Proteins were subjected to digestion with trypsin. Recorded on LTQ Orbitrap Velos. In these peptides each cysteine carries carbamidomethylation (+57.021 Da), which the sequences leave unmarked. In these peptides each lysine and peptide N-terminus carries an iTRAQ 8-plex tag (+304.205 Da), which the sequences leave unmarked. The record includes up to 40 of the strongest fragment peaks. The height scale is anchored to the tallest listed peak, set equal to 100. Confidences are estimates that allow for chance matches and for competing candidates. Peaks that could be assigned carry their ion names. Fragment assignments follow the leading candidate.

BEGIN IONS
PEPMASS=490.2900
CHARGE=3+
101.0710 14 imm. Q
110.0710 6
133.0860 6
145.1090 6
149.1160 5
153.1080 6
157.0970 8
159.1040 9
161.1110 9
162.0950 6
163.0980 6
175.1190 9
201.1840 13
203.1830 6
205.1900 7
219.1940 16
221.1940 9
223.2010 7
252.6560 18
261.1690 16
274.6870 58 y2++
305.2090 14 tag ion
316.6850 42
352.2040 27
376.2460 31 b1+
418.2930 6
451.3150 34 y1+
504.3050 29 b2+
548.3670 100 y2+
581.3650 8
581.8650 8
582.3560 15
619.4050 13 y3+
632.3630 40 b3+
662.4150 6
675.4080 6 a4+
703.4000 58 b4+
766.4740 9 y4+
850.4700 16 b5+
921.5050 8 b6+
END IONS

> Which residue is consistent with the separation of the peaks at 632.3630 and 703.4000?
The gap comes to 71.0370. The residue that fits is alanine (A), residue mass 71.0371.

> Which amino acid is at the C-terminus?
Lysine [K].

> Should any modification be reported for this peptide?
No, there is none to report.

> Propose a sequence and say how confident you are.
{"AQQAFAPK": "good"}

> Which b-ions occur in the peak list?
b1, b2, b3, b4, b5 and b6.

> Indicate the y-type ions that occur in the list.
y1, y2, y3 and y4.

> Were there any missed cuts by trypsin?
No, none.